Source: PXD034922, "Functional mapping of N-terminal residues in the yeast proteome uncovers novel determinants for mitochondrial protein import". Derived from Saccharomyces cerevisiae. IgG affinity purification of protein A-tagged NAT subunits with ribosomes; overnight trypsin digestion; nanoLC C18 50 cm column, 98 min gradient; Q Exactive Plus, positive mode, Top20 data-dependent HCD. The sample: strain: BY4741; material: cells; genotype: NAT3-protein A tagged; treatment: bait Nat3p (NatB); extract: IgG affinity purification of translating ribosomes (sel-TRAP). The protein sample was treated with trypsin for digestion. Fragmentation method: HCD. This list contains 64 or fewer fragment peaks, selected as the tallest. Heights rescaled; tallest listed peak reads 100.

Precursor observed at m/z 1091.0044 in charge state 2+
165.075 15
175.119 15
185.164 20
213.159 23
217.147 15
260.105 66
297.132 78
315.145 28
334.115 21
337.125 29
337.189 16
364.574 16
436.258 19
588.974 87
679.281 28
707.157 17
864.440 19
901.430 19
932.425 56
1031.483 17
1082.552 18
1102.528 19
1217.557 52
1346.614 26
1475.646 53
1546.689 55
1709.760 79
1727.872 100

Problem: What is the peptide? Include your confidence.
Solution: LVMQYAEEDAVDAEEEIAR
Confidence in the match: secure
Alternative assignments: none

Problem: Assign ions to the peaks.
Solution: {"y1": 175.119, "a2": 185.164, "b2": 213.159, "int MQ": 260.105, "y8": 932.425, "y9": 1031.483, "y10": 1102.528, "y11": 1217.557, "y12": 1346.614, "y13": 1475.646, "y14": 1546.689, "y15": 1709.760}